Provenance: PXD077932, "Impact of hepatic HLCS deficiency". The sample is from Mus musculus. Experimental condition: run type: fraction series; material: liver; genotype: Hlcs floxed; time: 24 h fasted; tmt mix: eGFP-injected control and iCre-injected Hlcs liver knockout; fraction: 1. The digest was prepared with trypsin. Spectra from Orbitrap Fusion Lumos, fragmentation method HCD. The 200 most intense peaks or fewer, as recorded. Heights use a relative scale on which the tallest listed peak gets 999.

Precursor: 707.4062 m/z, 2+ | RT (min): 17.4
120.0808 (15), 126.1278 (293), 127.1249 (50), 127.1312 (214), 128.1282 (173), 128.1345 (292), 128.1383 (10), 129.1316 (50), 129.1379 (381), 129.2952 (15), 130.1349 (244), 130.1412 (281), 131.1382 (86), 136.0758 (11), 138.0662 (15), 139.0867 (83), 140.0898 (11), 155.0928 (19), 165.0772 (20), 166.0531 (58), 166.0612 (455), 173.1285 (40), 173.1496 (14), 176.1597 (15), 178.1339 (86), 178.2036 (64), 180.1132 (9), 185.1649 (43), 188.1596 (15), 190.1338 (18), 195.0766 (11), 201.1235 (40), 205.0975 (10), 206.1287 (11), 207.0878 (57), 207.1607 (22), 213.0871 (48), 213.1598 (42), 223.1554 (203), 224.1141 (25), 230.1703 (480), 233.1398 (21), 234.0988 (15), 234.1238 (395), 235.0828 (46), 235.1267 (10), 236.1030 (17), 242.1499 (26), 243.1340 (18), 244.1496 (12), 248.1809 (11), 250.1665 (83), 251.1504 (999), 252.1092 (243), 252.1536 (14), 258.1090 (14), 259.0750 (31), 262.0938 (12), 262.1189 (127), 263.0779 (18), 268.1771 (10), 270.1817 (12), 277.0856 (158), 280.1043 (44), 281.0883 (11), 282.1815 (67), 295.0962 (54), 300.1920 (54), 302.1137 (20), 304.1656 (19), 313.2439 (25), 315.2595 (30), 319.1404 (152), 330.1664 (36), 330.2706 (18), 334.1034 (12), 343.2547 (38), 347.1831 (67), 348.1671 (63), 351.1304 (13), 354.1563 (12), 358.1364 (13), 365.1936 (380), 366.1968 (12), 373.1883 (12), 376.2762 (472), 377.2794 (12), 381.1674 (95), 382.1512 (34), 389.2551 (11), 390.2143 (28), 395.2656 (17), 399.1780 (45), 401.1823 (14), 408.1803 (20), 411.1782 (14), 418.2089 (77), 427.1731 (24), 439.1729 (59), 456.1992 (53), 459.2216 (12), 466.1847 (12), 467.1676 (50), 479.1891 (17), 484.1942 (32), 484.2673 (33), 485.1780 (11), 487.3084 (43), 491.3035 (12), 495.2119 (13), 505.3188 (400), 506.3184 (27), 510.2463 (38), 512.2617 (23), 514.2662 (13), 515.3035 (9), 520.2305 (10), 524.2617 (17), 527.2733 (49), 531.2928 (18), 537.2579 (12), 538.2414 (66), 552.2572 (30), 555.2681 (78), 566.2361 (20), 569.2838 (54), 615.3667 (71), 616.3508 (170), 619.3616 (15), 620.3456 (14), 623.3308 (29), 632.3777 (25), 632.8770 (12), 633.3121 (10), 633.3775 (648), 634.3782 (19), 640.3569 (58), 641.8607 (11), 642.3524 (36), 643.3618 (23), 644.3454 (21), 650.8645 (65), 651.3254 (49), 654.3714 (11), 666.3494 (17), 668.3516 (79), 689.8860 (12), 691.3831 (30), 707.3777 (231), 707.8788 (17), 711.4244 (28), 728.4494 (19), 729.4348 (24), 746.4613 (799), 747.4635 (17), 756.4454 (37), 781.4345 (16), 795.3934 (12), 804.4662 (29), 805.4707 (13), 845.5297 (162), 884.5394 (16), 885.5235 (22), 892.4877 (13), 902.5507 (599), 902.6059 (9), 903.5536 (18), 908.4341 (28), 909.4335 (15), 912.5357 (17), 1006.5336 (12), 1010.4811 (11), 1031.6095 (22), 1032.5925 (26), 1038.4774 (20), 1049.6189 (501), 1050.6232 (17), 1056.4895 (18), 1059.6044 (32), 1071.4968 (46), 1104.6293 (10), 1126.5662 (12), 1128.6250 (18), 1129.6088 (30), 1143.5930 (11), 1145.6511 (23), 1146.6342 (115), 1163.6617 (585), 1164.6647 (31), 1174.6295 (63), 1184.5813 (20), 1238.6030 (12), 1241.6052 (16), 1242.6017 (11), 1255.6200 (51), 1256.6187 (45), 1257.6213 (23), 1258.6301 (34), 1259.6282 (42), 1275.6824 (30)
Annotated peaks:
* 376.2762 = y(1) +K[+229.1629]
* 505.3188 = y(2) +E
* 633.3775 = y(3) +Q
* 746.4613 = y(4) +I
* 845.5297 = y(5) +V
* 902.5507 = y(6) +G
* 1049.6189 = y(7) +F
* 1163.6617 = y(8) +N
* 650.8645 = y(9)(2+) +H
* 251.1504 = b(2) +IH
* 365.1936 = b(3) +N
* 512.2617 = b(4) +F
* 569.2838 = b(5) +G
* 668.3516 = b(6) +V
* 781.4345 = b(7) +I
* 487.3084 = y(2)-18
* 615.3667 = y(3)-18
* 616.3508 = y(3)-17
* 728.4494 = y(4)-18
* 729.4348 = y(4)-17
* 884.5394 = y(6)-18
* 885.5235 = y(6)-17
* 1031.6095 = y(7)-18
* 1032.5925 = y(7)-17
* 1145.6511 = y(8)-18
* 1146.6342 = y(8)-17
* 641.8607 = y(9)-18(2+)
* 642.3524 = y(9)-17(2+)
* 233.1398 = b(2)-18
* 347.1831 = b(3)-18
* 348.1671 = b(3)-17
* 552.2572 = b(5)-17
* 651.3254 = b(6)-17
* 223.1554 = a(2)
* 484.2673 = a(4)
* 640.3569 = a(6)
* 185.1649 = int(VI-28)
* 205.0975 = int(FG)
* 213.1598 = int(VI)
* 224.1141 = int(HN-28)
* 234.1238 = int(NF-28)
* 242.1499 = int(IQ)
* 252.1092 = int(HN)
* 258.1090 = int(QE)
* 262.1189 = int(NF)
* 270.1817 = int(GVI)
* 304.1656 = int(FGV)
* 319.1404 = int(NFG)
* 399.1780 = int(HNF)
* 418.2089 = int(NFGV)
* 456.1992 = int(HNFG)
* 120.0808 = imm. F
* 230.1703 = intact tag
* 126.1278 = reporter
* 127.1249 = reporter
* 127.1312 = reporter
* 128.1282 = reporter
* 128.1345 = reporter
* 128.1383 = reporter
* 129.1316 = reporter
* 129.1379 = reporter
* 130.1349 = reporter
* 130.1412 = reporter
* 131.1382 = reporter
* 235.1267 = int(NF-28) 13C
* 252.1536 = b(2) 13C
* 366.1968 = b(3) 13C
* 377.2794 = y(1) 13C
* 506.3184 = y(2) 13C
* 634.3782 = y(3) 13C
* 747.4635 = y(4) 13C
* 903.5536 = y(6) 13C
* 1050.6232 = y(7) 13C
* 1164.6647 = y(8) 13C
Likeliest peptide: IHNFGVIQEK[+229.1629] (prob. 99%)
Molecular formula: C62[13C]4H105N16[15N]O17 | Calculated mass: 1412.7979 Da | Bond coverage: 9 of 9 | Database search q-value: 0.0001 | From protein: Very long-chain specific acyl-CoA dehydrogenase, mitochondrial (Acadvl, P50544) | Residues: 374-383 | Observed mass: 1412.798 Da | Residues the ladder does not order: none